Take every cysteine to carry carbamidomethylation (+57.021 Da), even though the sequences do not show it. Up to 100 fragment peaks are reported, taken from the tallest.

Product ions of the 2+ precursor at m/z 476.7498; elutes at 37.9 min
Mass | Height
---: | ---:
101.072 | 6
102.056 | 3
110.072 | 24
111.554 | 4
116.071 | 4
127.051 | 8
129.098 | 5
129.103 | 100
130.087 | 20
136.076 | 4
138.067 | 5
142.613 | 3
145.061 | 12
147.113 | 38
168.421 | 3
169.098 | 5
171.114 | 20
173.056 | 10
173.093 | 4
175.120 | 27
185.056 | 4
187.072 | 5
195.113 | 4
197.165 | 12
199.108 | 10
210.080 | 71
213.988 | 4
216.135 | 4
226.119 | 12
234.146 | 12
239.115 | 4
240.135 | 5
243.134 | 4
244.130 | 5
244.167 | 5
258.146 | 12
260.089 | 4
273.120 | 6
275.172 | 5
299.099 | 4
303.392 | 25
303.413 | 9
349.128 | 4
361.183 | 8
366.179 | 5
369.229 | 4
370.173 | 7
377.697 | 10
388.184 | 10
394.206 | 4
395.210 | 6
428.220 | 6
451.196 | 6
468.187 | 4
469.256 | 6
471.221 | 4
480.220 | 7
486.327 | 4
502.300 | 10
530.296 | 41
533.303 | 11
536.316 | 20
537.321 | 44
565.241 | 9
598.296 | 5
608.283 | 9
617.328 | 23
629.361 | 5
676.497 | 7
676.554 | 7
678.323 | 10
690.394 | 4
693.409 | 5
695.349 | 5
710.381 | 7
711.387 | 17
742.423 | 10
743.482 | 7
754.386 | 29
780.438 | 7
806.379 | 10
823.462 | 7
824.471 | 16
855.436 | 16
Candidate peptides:
  PTHDNLQK: 99%
Mods: none; Chemical formula: C40H65N13O14; Theoretical neutral mass: 951.4774 Da; Precursor error: +8.0 ppm; Intensity explained: 39%; Cleavages seen: 7 of 7; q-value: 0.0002; Neutral mass: 951.485 Da; Residues the ladder does not order: none
Peak identities: {"y1": 147.113, "y2": 275.172, "y4": 502.300, "y5": 617.328, "y6": 754.386, "y6 2+": 377.697, "y7": 855.436, "y7 2+": 428.220, "b2": 199.108, "b4": 451.196, "b5": 565.241, "b6": 678.323, "b7": 806.379, "y1-H2O": 129.103, "y1-NH3": 130.087, "y2-NH3": 258.146, "a2": 171.114, "int THDN": 468.187, "int DNLQ": 471.221, "int HDNL": 480.220, "immonium Q": 101.072, "immonium H": 110.072}

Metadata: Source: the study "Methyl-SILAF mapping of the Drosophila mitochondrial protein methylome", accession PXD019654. The sample was prepared from Drosophila melanogaster. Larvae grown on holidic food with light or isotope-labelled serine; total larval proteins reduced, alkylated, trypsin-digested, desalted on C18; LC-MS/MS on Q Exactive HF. The proteins underwent trypsin digestion. Fragmentation method: HCD.